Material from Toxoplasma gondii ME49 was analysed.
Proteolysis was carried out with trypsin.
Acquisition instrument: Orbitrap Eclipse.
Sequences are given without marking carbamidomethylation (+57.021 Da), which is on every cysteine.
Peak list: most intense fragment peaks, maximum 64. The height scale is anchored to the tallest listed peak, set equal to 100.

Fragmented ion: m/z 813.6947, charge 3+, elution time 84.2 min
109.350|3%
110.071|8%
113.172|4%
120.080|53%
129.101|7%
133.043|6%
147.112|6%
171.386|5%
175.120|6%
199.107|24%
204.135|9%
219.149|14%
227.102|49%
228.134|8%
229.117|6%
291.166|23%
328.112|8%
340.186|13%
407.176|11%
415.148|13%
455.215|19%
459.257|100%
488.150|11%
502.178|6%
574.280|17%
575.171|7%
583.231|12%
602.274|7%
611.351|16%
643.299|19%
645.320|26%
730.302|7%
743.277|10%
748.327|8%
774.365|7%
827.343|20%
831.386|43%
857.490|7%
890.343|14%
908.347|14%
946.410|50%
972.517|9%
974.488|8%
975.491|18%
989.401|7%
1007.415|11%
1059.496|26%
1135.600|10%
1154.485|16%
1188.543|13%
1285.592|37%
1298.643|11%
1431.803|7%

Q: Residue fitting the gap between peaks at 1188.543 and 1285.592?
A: The gap comes to 97.049. The residue that fits is proline (P), residue mass 97.053.

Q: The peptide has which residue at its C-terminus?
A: Lysine, written K.

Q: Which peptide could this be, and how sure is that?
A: FVCPDDSSVFPEIDGEADPASGK
Match confidence: 0.99
Not ruled out: -

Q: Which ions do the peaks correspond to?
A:
* 120.08 = imm. F
* 129.10 = y1-H2O
* 133.04 = imm. C(cam)
* 147.11 = y1
* 199.11 = internal PE-CO
* 204.14 = y2
* 219.15 = a2
* 227.10 = internal PE
* 229.12 = internal ID
* 291.17 = y3
* 328.11 = internal PDD
* 340.19 = internal PEI
* 407.18 = b3
* 415.15 = internal PDDS
* 455.22 = internal PEID
* 459.26 = y5
* 502.18 = internal PDDSS
* 574.28 = y6
* 643.30 = y13++
* 645.32 = y7
* 774.37 = y8
* 831.39 = y9
* 890.34 = b8-H2O
* 908.35 = b8
* 946.41 = y10
* 989.40 = b9-H2O
* 1007.42 = b9
* 1059.50 = y11
* 1154.49 = b10
* 1188.54 = y12
* 1285.59 = y13

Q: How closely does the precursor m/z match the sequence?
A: Error +1.6 ppm vs. calculated m/z 813.6934.

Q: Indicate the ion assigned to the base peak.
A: You are looking at y5 at m/z 459.257, which corresponds to the last 5 residues (PASGK), charge 1+.

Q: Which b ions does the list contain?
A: b3, b8, b9 and b10.